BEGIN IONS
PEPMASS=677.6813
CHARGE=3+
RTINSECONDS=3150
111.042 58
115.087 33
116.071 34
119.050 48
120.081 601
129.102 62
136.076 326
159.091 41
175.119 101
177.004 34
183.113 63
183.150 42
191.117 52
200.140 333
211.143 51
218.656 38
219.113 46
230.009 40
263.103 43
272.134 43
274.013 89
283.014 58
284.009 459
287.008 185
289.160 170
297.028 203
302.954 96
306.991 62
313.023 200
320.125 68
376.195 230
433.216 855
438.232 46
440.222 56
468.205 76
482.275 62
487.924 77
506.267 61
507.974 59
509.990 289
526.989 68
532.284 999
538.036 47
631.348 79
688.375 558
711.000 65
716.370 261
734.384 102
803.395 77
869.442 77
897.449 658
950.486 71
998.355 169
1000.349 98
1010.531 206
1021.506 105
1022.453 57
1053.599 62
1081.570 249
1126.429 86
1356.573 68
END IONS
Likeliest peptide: RELTFSYIAFDGVVGSGGR (very strong)
Modifications: none
Formula: C91H139N25O28
Calculated mass: 2030.0221 Da
Neutral mass: 2030.022 Da
Order not shown by the fragments: R1-S6
Labelled peaks:
ion	m/z
y1	175.119
y3	289.160
y4	376.195
y5	433.216
y6	532.284
y7	631.348
y8	688.375
y9	803.395
y11	1021.506
b6	734.384
b7	897.449
b8	1010.531
b9	1081.570
y3-NH3	272.134
b3-H2O++	191.117
b4-H2O	482.275
b6-H2O	716.370
b7-H2O++	440.222
int AF	219.113
int FD	263.103
int FDG	320.125
Imm-F	120.081
Imm-Y	136.076

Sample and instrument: Organism(s): Homo sapiens. Fragmentation by HCD.